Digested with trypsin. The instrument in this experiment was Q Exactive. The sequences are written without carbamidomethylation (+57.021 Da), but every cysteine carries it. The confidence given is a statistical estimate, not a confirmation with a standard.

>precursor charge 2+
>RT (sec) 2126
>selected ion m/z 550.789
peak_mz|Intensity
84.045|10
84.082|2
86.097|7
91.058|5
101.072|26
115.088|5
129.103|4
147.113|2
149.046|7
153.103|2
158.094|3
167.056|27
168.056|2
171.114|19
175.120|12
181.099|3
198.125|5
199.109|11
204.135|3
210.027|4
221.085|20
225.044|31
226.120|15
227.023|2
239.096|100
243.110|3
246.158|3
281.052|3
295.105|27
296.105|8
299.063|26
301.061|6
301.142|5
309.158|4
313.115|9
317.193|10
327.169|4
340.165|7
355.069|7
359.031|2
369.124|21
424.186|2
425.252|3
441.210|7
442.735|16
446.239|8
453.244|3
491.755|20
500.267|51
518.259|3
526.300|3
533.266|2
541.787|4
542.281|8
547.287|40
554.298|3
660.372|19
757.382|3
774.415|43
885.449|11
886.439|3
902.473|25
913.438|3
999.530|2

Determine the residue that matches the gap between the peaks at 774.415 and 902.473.
Gap: 128.058 | Match: glutamine (Q) | Residue mass: 128.059

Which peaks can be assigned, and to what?
175.120 is y1 +R | 246.158 is y2 +A | 317.193 is y3 +A | 446.239 is y4 +E | 547.287 is y5 +T | 660.372 is y6 +I | 774.415 is y7 +N | 902.473 is y8 +Q | 999.530 is y9 +P | 500.267 is y9^2+ | 199.109 is b2 +TP | 327.169 is b3 +Q | 441.210 is b4 +N | 554.298 is b5 +I | 158.094 is y1-NH3 | 757.382 is y7-NH3 | 885.449 is y8-NH3 | 442.735 is y8-H2O^2+ | 491.755 is y9-NH3^2+ | 181.099 is b2-H2O | 309.158 is b3-H2O | 424.186 is b4-NH3 | 171.114 is a2 | 526.300 is a5 | 541.787 is parent-H2O^2+ | 542.281 is parent-NH3^2+ | 198.125 is int PQ-CO | 226.120 is int PQ | 243.110 is int QN | 340.165 is int PQN | 84.045 is imm E-H2O | 86.097 is imm L/I | 101.072 is imm Q

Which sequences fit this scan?
TPQNITEAAR [99%]

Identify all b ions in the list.
b2, b3, b4 and b5.